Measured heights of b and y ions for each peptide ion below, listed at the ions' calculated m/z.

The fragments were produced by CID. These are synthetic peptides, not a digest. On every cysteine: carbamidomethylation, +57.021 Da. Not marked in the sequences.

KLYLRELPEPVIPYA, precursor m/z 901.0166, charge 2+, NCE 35
[
350.171 : 39 "y3"
463.255 : 7 "y4"
571.832 : 1 "b9++"
620.358 : 1 "b10++"
659.376 : 12 "y6"
669.893 : 16 "b11++"
674.435 : 2 "b5"
698.895 : 5 "y12++"
726.435 : 63 "b12++"
774.961 : 9 "b13++"
788.419 : 2 "y7"
803.477 : 4 "b6"
856.493 : 18 "b14++"
885.472 : 20 "y8"
916.561 : 25 "b7"
998.556 : 3 "y9"
1013.614 : 2 "b8"
1127.598 : 1 "y10"
1142.657 : 24 "b9"
1239.710 : 1 "b10"
1338.778 : 15 "b11"
1451.862 : 100 "b12"
1559.847 : 3 "y13"
1672.931 : 1 "y14"
]

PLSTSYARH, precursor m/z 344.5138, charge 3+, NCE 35
[
156.077 : 16 "y1"
156.593 : 2 "y2++"
192.111 : 5 "y3++"
211.144 : 17 "b2"
273.643 : 23 "y4++"
298.176 : 4 "b3"
312.178 : 11 "y2"
317.159 : 15 "y5++"
367.683 : 8 "y6++"
383.215 : 52 "y3"
399.224 : 4 "b4"
411.199 : 100 "y7++"
438.732 : 27 "b8++"
467.741 : 67 "y8++"
486.256 : 11 "b5"
546.278 : 18 "y4"
633.310 : 14 "y5"
649.319 : 2 "b6"
734.358 : 2 "y6"
]

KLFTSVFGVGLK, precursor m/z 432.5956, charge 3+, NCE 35
[
147.113 : 1 "y1"
237.158 : 2 "y5++"
260.197 : 2 "y2"
289.171 : 2 "b5++"
310.692 : 100 "y6++"
317.218 : 11 "y3"
338.705 : 17 "b6++"
360.226 : 17 "y7++"
389.255 : 4 "b3"
403.742 : 4 "y8++"
412.239 : 29 "b7++"
416.287 : 8 "y4"
440.750 : 2 "b8++"
473.308 : 53 "y5"
490.302 : 11 "b4"
518.795 : 3 "b10++"
575.337 : 3 "b11++"
577.334 : 28 "b5"
584.342 : 2 "y11++"
620.377 : 93 "y6"
676.403 : 52 "b6"
719.445 : 3 "y7"
823.471 : 1 "b7"
]

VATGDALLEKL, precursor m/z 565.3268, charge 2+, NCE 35
[
171.113 : 8 "b2"
260.197 : 28 "y2"
272.160 : 8 "b3"
389.239 : 24 "y3"
429.750 : 8 "y8++"
444.209 : 12 "b5"
480.274 : 68 "y9++"
499.779 : 100 "b10++"
502.324 : 28 "y4"
515.246 : 20 "b6"
615.408 : 12 "y5"
628.330 : 24 "b7"
686.445 : 16 "y6"
741.414 : 24 "b8"
801.472 : 8 "y7"
858.493 : 28 "y8"
870.457 : 80 "b9"
959.541 : 88 "y9"
998.552 : 20 "b10"
1030.578 : 8 "y10"
]

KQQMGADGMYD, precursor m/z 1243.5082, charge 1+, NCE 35
[
385.219 : 2 "b3"
428.149 : 4 "y3"
485.170 : 6 "y4"
516.260 : 9 "b4"
573.281 : 4 "b5"
644.318 : 11 "b6"
671.234 : 9 "y6"
728.256 : 4 "y7"
759.345 : 100 "b7"
816.367 : 6 "b8"
859.296 : 12 "y8"
947.407 : 50 "b9"
987.355 : 12 "y9"
1110.471 : 79 "b10"
1115.413 : 10 "y10"
]

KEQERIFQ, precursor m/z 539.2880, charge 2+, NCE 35
[
258.145 : 10 "b2"
294.145 : 31 "y2"
336.177 : 3 "b5++"
386.203 : 2 "b3"
392.719 : 4 "b6++"
407.229 : 3 "y3"
410.719 : 4 "y6++"
466.253 : 72 "b7++"
475.241 : 28 "y7++"
515.246 : 9 "b4"
563.330 : 19 "y4"
671.347 : 12 "b5"
692.373 : 20 "y5"
784.431 : 21 "b6"
820.431 : 70 "y6"
931.500 : 38 "b7"
949.474 : 100 "y7"
]

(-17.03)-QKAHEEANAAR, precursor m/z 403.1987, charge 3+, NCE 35
[
159.100 : 1 "y3++"
175.119 : 14 "y1"
216.122 : 6 "y4++"
224.619 : 6 "b4++"
240.134 : 9 "b2"
246.156 : 50 "y2"
251.640 : 11 "y5++"
289.140 : 34 "b5++"
311.171 : 14 "b3"
316.162 : 3 "y6++"
317.193 : 100 "y3"
353.661 : 62 "b6++"
380.683 : 11 "y7++"
389.180 : 75 "b7++"
431.236 : 98 "y4"
446.201 : 30 "b8++"
448.230 : 54 "b4"
449.212 : 23 "y8++"
481.720 : 8 "b9++"
484.731 : 46 "y9++"
502.273 : 55 "y5"
517.239 : 3 "b10++"
577.273 : 13 "b5"
631.316 : 12 "y6"
706.315 : 9 "b6"
760.358 : 8 "y7"
777.353 : 17 "b7"
]

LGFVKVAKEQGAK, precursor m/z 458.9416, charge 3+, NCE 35
[
171.113 : 2 "b2"
318.181 : 2 "b3"
403.230 : 2 "y4"
415.740 : 3 "y8++"
417.250 : 1 "b4"
479.788 : 8 "y9++"
486.797 : 1 "b9++"
529.322 : 9 "y10++"
532.273 : 4 "y5"
602.856 : 26 "y11++"
614.856 : 2 "b12++"
631.367 : 100 "y12++"
660.367 : 2 "y6"
715.450 : 2 "b7"
731.405 : 2 "y7"
830.473 : 2 "y8"
]

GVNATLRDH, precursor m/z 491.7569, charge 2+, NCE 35
[
156.077 : 8 "y1"
157.097 : 5 "b2"
271.140 : 21 "b3"
321.172 : 3 "y5++"
342.177 : 15 "b4"
356.690 : 5 "y6++"
413.712 : 100 "y7++"
414.222 : 25 "b8++"
427.205 : 17 "y3"
443.225 : 5 "b5"
463.246 : 6 "y8++"
540.289 : 31 "y4"
556.309 : 2 "b6"
641.337 : 53 "y5"
712.410 : 42 "b7"
826.417 : 23 "y7"
827.437 : 34 "b8"
]